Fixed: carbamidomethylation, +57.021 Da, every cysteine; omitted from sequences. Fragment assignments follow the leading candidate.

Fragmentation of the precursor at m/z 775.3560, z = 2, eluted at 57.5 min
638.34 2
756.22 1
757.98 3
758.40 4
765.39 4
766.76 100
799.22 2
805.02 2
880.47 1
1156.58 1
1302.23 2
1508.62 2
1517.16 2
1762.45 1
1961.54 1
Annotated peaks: 766.76 precursor-H2O 2+; 638.34 y5
Proposed sequence: QHELYLQYNEGR [low]
Neutral mass: 1548.697 Da

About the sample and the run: Species: Desulfonema magnum str. Montpellier. The sample: material: cells; medium: benzoate; extract: whole-cell lysate, in-solution tryptic digest (shotgun). Enzymatic digestion was performed using trypsin. Note that the instrument was Bruker Daltonics amaZon series. Fragment tolerance: 0.5 m/z.